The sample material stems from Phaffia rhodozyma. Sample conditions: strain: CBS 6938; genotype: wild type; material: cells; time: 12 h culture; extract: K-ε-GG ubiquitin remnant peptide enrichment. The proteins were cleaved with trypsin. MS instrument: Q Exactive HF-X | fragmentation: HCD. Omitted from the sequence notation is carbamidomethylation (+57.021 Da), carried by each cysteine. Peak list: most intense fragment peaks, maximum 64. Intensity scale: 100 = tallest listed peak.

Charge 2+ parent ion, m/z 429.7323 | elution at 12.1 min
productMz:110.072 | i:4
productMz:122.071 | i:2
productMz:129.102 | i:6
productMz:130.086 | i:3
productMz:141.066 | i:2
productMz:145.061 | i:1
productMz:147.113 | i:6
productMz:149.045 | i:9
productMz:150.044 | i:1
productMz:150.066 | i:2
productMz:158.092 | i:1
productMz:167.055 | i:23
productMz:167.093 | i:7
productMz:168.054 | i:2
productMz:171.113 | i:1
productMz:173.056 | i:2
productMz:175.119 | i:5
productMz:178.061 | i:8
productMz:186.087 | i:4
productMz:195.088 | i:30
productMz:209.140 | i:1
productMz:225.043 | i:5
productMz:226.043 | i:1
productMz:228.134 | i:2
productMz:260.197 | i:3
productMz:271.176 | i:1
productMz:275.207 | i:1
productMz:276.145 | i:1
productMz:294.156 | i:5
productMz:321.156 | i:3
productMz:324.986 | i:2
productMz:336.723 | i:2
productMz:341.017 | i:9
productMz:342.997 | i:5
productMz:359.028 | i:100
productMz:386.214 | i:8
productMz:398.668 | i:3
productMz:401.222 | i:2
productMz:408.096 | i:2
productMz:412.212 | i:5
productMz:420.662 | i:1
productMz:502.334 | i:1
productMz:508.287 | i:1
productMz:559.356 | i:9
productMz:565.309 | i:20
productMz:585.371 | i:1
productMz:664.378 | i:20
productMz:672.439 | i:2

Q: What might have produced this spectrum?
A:
- GHVGAVYR: 99%

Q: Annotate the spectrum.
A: 175.119 is y1 | 508.287 is y4 | 565.309 is y5 | 664.378 is y6 | 401.222 is y7^2 | 195.088 is b2 | 294.156 is b3 | 158.092 is y1-17 | 321.156 is y2-17 | 276.145 is b3-18 | 167.093 is a2 | 228.134 is int(VGA) | 110.072 is imm H

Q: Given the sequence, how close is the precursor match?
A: The error is -0.9 ppm relative to the theoretical m/z of 429.7327.